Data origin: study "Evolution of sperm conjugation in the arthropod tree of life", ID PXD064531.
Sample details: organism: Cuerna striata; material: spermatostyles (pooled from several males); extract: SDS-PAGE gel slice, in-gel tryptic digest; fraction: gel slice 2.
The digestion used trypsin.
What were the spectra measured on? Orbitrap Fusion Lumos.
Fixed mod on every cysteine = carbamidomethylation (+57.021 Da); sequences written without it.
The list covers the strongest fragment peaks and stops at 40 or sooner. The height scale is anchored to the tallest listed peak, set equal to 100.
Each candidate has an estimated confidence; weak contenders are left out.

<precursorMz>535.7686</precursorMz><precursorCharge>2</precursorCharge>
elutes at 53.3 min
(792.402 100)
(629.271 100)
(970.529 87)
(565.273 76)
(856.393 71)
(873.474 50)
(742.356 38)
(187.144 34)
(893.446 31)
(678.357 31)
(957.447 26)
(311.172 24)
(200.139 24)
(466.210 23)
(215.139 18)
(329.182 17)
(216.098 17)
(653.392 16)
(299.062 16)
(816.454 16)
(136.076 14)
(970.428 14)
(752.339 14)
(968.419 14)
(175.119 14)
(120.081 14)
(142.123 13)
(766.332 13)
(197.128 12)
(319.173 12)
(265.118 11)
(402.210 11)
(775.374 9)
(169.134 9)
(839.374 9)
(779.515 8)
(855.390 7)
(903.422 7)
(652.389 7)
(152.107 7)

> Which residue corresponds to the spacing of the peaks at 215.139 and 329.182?
Subtraction gives 114.043, which matches the residue mass of asparagine (N) (114.043).

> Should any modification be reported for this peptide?
Yes, namely oxidation on M6.

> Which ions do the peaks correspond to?
136.08 is imm. Y | 175.12 is y1 | 187.14 is a2 | 197.13 is b2-H2O | 215.14 is b2 | 311.17 is b3-H2O | 319.17 is y3 | 329.18 is b3 | 402.21 is y4-CH4SO | 466.21 is y4 | 565.27 is y5-CH4SO | 629.27 is y5 | 678.36 is y6-CH4SO | 742.36 is y6 | 792.40 is y7-CH4SO | 839.37 is y7-NH3 | 856.39 is y7 | 893.45 is y8-CH4SO | 957.45 is y8

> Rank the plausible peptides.
LTNIYM(ox)SGR [0.99]